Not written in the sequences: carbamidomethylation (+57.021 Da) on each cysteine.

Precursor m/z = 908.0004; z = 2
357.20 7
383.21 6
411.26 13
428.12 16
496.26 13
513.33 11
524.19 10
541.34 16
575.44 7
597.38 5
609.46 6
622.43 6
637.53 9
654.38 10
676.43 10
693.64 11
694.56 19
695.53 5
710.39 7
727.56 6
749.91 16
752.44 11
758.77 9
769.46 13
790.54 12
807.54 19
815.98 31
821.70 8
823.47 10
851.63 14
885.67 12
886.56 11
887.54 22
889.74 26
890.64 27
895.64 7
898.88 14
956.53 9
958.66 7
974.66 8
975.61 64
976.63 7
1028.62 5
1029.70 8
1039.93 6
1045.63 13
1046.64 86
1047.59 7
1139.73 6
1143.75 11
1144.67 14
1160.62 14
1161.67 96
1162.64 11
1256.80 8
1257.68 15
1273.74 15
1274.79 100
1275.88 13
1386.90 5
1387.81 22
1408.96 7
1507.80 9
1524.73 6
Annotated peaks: y6+ (575.44) | y7+ (676.43) | y8+ (790.54) | y10+ (975.61) | y11+ (1046.64) | y12+ (1161.67) | y13+ (1274.79) | y14+ (1387.81) | y14++ (694.56) | y16++ (815.98) | y17++ (851.63) | b4+ (428.12) | b5+ (541.34) | b6+ (654.38) | b7+ (769.46) | b11+ (1139.73) | b16+ (1524.73) | y9-NH3+ (887.54) | y10-NH3+ (958.66) | y11-H2O+ (1028.62) | y11-NH3+ (1029.70) | y12-H2O+ (1143.75) | y12-NH3+ (1144.67) | y13-H2O+ (1256.80) | y13-NH3+ (1257.68) | b4-NH3+ (411.26) | b7-NH3+ (752.44) | b8-NH3+ (823.47) | b16-NH3+ (1507.80) | a5+ (513.33) | b5-NH3+ or y11++ (524.19) | precursor-H2O++ (898.88) | y10+ isotope (976.63) | y11+ isotope (1047.59) | y12+ isotope (1162.64) | y13+ isotope (1275.88)
Call: LANEILDAANNTGGAVK[Label:13C(6)15N(2)]K[Label:13C(6)15N(2)], 0.99
Modifications: a heavy SILAC label on K17 and a heavy SILAC label on K18 | Calculated mass: 1813.9869 Da | Bond coverage: 11 of 17 | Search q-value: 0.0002 | Species: Staphylococcus aureus | Measured neutral mass: 1813.986 Da | Residues the ladder does not order: N3-E4, A9-N10, G13-V16

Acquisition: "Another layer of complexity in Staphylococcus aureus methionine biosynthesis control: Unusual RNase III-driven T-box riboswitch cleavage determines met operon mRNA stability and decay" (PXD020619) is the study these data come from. Organism of origin: Staphylococcus aureus subsp. aureus str. Newman. Protease: trypsin. The fragment scans are low resolution (about ±0.5 m/z).